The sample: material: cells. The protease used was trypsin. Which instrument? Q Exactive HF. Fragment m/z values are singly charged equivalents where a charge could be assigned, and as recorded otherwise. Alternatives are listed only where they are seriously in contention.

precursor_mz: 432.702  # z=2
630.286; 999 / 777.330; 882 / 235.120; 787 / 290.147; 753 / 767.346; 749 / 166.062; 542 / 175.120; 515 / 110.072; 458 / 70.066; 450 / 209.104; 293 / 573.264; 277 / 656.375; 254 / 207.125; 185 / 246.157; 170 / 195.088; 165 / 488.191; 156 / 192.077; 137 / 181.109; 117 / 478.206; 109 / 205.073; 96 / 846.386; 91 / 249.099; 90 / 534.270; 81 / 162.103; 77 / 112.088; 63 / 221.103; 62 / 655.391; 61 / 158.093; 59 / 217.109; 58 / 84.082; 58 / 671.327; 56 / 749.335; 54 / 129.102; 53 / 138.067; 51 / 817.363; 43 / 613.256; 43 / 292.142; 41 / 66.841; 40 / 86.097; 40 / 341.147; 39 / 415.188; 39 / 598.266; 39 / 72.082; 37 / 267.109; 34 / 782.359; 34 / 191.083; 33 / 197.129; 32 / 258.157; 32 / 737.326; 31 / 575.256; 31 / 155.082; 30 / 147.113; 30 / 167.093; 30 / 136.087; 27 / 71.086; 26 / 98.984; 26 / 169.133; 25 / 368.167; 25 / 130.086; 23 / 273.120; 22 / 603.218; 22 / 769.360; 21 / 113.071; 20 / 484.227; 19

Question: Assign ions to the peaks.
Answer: 70.066 imm P; 110.072 imm H; 112.088 imm R-NH3; 155.082 internal-GP; 158.093 y1-NH3; 167.093 internal-HG-CO; 175.120 y1; 195.088 internal-HG; 207.125 a2; 217.109 b2-H2O; 235.120 b2; 273.120 y2-NH3; 290.147 y2; 292.142 b3; 341.147 internal-GPAD; 573.264 y5; 575.256 b6; 613.256 y6-NH3; 630.286 y6; 749.335 y7-H2O; 767.346 y7

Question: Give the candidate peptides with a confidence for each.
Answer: PHGPADDR, probability 0.98

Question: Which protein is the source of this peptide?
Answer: Formaldehyde dismutase (fdm1, A0ABY3YVS7), residues 149 to 156.

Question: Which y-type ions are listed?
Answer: y1, y2, y5, y6 and y7.